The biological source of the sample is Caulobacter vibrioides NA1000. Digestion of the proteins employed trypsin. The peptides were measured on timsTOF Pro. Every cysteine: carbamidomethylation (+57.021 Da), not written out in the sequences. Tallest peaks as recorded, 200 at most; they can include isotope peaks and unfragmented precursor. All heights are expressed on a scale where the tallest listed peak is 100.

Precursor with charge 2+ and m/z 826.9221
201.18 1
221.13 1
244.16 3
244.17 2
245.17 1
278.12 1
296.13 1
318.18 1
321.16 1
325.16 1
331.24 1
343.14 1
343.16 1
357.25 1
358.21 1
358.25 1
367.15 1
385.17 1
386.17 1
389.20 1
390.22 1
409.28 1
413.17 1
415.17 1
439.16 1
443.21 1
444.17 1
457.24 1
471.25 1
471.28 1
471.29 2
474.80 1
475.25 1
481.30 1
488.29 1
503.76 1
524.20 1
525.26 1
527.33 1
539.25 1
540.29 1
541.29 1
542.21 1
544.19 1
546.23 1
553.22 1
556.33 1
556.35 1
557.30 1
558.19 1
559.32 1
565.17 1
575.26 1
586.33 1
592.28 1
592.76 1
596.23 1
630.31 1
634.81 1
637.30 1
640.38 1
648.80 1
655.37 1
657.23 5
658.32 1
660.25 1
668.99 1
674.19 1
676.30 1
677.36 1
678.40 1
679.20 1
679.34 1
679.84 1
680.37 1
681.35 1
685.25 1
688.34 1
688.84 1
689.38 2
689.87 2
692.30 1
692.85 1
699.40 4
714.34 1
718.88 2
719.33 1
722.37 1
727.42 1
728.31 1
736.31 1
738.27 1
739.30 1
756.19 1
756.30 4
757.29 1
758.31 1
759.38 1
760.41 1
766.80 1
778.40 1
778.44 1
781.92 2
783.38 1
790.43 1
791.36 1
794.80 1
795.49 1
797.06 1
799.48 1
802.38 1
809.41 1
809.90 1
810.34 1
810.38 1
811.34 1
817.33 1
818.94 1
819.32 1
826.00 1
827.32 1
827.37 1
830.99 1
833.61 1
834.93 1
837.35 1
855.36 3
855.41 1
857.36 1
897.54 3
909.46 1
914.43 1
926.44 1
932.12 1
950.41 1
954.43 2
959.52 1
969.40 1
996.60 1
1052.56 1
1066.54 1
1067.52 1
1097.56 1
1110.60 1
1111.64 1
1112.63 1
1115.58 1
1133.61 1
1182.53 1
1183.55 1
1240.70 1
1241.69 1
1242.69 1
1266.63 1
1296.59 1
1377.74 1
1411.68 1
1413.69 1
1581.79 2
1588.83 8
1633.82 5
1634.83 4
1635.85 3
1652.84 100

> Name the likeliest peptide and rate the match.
{"AM(+15.99)GHEDVVVLDGGLPK": "99%"}

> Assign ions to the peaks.
- 244.17: y2
- 357.25: y3
- 471.29: y5
- 586.33: y6
- 699.40: y7
- 897.54: y9
- 996.60: y10
- 1111.64: y11
- 556.33: y11++
- 1240.70: y12
- 1377.74: y13
- 689.38: y13++
- 1581.79: y15
- 413.17: b4
- 542.21: b5
- 657.23: b6
- 756.30: b7
- 855.36: b8
- 954.43: b9
- 1067.52: b10
- 1182.53: b11
- 1296.59: b13
- 648.80: b13++
- 680.37: y13-H2O++
- 524.20: b5-H2O
- 692.30: b7-CH4SO
- 837.35: b8-H2O
- 525.26: b10-H2O++
- 728.31: a7
- 926.44: a9
- 1652.84: p
- 1241.69: y12 M+1
- 1242.69: y12 M+2